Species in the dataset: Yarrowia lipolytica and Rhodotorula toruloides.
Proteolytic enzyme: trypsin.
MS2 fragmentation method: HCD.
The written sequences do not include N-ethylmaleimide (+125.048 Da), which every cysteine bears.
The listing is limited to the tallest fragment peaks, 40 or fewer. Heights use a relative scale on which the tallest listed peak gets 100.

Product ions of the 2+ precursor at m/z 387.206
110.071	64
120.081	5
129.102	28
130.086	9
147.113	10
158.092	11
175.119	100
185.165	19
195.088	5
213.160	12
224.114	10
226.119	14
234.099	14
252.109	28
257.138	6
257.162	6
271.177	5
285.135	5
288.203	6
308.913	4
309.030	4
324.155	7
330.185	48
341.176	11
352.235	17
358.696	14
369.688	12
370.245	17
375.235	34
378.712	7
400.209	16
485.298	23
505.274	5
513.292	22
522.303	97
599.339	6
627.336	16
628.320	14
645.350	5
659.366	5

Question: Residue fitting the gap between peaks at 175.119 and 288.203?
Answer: Difference 113.084, in line with leucine or isoleucine (L/I) (residue mass 113.084).

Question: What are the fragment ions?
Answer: immonium H = 110.071 | immonium F = 120.081 | y1-NH3 = 158.092 | y1 = 175.119 | internal GH = 195.088 | a3 = 224.114 | b3-H2O = 234.099 | b3 = 252.109 | internal HF-CO = 257.138 | y2-NH3 = 271.177 | internal HF = 285.135 | y2 = 288.203 | y5^2 = 330.185 | y6^2 = 358.696 | y3 = 375.235 | y4-NH3 = 505.274 | y4 = 522.303 | y5 = 659.366

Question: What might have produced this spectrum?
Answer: GGHFSIR (almost certain)

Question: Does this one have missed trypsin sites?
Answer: None present.

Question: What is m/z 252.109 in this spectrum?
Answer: Ion: b3. m/z: 252.109. Corresponds to the first 3 residues (GGH), charge 1+.

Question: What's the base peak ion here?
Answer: m/z 175.119 is assigned as y1, that is, the last residue (R), charge 1+.

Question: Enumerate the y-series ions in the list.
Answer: y1, y2, y3, y4, y5 and y6.